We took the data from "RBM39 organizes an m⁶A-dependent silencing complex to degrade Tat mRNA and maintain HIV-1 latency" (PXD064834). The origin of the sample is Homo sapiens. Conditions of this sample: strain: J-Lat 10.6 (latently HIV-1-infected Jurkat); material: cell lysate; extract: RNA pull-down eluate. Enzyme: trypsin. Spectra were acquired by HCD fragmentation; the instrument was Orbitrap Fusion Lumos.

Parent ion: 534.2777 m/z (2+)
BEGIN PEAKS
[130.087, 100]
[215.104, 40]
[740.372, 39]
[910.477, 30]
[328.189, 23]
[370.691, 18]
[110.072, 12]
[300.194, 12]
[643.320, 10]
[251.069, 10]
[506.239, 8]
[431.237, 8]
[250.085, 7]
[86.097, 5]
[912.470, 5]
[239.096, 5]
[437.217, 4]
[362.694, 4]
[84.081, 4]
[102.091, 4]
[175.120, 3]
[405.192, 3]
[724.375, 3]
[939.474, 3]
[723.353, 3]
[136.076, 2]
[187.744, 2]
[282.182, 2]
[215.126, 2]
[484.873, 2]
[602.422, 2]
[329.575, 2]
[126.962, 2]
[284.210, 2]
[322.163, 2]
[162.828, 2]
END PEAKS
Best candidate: (me2)-EGIPPDQQR [good, 90%]
Chemical formula: C45H74N14O16
Calculated monoisotopic mass: 1066.5407 Da
Observed mass: 1066.541 Da
Order not fixed by the main ion series: P5-D6
Ions assigned:
86.10: Imm-L/I
130.09: a1
175.12: y1
215.10: b2
300.19: a3
322.16: y5++
328.19: b3
370.69: y6++
431.24: y3
643.32: y5
723.35: y6-NH3
740.37: y6
910.48: y8